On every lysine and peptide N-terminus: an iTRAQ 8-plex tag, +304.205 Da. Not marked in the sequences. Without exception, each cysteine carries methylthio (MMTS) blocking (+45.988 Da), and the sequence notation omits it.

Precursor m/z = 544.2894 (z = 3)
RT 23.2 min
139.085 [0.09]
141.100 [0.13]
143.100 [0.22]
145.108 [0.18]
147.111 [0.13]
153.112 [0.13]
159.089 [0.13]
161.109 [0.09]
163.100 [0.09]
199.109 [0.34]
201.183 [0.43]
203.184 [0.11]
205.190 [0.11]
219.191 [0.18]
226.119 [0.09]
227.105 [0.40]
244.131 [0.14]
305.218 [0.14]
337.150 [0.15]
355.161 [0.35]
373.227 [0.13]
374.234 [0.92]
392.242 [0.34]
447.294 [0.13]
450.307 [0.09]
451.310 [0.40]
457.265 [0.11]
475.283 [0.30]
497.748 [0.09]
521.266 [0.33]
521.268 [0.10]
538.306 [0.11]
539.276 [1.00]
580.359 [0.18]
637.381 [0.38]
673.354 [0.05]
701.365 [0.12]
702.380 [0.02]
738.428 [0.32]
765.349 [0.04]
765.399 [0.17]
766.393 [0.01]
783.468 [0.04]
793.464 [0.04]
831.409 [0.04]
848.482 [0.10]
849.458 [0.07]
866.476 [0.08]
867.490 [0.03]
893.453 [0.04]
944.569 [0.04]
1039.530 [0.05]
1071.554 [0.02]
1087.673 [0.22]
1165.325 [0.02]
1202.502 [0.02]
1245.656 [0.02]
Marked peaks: 337.15 (int PEQ-H2O) | 355.16 (int PEQ) | 392.24 (b1) | 451.31 (y1) | 521.27 (b2-H2O) | 539.28 (b2) | 580.36 (y2) | 637.38 (y3) | 738.43 (y4) | 848.48 (y5-H2O) | 849.46 (y5-NH3) | 866.48 (y5)
Matches:
#1 SM[Oxidation]PEQTGEK	confident, 99%
Modifications: oxidation on M2; Formula: C54[13C]14H115N17[15N]2O24S; Theoretical neutral mass: 1629.8493 Da; Matched intensity: 36%; Bond coverage: 7 of 8; Protein: Large ribosomal subunit protein eL30 (RPL30, P62888); Residues: 107-115; Species: Homo sapiens

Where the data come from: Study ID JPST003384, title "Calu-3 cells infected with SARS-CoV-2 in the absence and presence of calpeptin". Source species: Homo sapiens. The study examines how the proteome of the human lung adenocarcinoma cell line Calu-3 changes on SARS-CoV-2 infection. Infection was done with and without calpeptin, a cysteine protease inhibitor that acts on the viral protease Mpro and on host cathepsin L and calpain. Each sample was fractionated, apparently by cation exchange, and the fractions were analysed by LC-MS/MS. The sample: strain: Calu-3; material: cells. Digestion was done with trypsin. For these measurements the instrument was TripleTOF 5600.